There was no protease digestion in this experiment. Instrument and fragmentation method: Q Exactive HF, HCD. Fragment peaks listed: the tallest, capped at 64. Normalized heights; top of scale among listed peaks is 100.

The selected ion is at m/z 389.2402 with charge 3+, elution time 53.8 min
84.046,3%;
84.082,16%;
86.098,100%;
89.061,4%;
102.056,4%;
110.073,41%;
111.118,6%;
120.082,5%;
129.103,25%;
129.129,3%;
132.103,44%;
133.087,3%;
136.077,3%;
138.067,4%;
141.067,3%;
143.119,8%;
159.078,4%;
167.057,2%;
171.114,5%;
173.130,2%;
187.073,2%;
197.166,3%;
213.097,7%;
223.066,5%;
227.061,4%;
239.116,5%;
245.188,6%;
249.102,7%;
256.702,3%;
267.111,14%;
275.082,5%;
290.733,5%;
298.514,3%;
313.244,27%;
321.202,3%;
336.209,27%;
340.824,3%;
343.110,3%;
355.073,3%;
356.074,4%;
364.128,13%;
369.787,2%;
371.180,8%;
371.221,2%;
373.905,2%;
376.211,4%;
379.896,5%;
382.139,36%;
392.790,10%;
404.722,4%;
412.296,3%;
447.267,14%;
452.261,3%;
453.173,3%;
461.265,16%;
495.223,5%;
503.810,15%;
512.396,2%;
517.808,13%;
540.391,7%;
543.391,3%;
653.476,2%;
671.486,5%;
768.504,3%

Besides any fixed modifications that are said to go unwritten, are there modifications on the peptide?
No modifications to list.

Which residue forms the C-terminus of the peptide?
Leucine or isoleucine (L/I).

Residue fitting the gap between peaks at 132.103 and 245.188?
Here the gap is 113.085, a match for leucine or isoleucine (L/I) with its residue mass of 113.084.

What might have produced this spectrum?
- HEDIKKGILL	very strong, 99%

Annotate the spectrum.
[(84.046, "E-H2O immonium"), (84.082, "K-NH3 immonium"), (86.098, "L/I immonium"), (102.056, "E immonium"), (110.073, "H immonium"), (132.103, "y1"), (143.119, "int GI-CO"), (171.114, "int GI"), (239.116, "a2"), (245.188, "y2"), (249.102, "b2-H2O"), (267.111, "b2"), (364.128, "b3-H2O"), (376.211, "b6²⁺"), (382.139, "b3"), (392.790, "y7²⁺"), (404.722, "b7²⁺"), (412.296, "int KGIL"), (452.261, "b8-H2O²⁺"), (461.265, "b8²⁺"), (495.223, "b4"), (517.808, "b9²⁺"), (543.391, "y5"), (671.486, "y6")]